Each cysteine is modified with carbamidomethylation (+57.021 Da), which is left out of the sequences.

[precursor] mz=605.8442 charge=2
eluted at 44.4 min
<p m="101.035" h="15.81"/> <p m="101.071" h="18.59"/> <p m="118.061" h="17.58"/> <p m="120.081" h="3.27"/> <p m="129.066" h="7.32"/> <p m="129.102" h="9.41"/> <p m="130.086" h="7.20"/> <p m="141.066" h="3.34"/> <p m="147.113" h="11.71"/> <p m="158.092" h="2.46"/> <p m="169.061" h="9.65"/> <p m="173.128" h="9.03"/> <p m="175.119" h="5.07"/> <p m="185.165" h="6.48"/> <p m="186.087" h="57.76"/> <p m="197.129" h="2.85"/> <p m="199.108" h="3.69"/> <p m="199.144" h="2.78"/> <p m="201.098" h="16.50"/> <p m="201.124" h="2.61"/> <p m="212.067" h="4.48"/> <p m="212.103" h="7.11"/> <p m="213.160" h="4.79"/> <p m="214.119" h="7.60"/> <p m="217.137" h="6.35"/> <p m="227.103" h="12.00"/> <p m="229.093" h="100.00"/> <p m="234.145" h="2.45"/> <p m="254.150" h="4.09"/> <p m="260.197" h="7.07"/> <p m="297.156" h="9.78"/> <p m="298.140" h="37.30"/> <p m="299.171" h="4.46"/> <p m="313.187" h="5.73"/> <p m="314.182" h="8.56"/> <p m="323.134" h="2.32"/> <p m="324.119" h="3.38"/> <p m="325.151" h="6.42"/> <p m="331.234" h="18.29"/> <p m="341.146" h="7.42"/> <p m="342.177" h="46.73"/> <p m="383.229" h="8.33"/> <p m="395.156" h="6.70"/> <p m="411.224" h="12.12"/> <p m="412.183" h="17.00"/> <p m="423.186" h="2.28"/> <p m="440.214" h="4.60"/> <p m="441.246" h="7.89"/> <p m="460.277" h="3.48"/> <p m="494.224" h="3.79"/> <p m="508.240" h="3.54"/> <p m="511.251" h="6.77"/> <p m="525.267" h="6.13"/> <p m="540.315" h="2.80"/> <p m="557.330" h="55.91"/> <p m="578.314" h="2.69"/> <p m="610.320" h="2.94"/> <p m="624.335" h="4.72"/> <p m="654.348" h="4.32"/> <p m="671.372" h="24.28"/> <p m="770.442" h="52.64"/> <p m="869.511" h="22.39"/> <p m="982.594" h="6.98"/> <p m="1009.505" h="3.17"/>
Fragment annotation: 147.113 y(1) | 260.197 y(2) | 331.234 y(3) | 460.277 y(4) | 557.330 y(5) | 671.372 y(6) | 770.442 y(7) | 869.511 y(8) | 982.594 y(9) | 101.035 b(1) | 229.093 b(2) | 342.177 b(3) | 441.246 b(4) | 540.315 b(5) | 129.102 y(1)-H2O | 130.086 y(1)-NH3 | 212.067 b(2)-NH3 | 325.151 b(3)-NH3 | 201.098 a(2) | 314.182 a(3) | 185.165 internal LV-CO | 199.108 internal PE-CO | 199.144 internal VV | 212.103 internal NP | 213.160 internal LV | 214.119 internal VN | 227.103 internal PE | 298.140 internal PEA | 313.187 internal VVN | 323.134 internal NPE-H2O | 341.146 internal NPE | 411.224 internal PEAL | 412.183 internal NPEA | 440.214 internal VNPE | 101.071 Imm-Q
Best candidate: [+43.0058]-GQLVVNPEALK (prob. 0.99)
Elemental formula: C53H91N15O17; Calculated monoisotopic mass: 1209.6717 Da; Precursor mass error: +1.7 ppm; Explained intensity: 74%; Bonds covered: 10 of 10; Protein: Guanylate-binding protein 2 (GBP2, P32456); Location: 19-29; Organism: Homo sapiens; Measured neutral mass: 1209.674 Da

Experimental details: Species: Homo sapiens. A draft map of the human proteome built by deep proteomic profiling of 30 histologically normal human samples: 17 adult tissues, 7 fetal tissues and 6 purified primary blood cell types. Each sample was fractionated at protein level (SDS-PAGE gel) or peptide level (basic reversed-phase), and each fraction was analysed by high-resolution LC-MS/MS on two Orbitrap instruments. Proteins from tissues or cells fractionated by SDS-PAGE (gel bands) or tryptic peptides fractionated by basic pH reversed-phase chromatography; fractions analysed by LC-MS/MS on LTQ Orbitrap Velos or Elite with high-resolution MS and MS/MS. Conditions of this sample: clinical group: histologically normal; time: adult; material: CD4+ T cells; extract: basic reversed-phase peptide fractionation; method: basic reversed-phase fractionation, LTQ Orbitrap Velos; fraction: 05. For digestion, trypsin was used. Method used for fragmentation: HCD.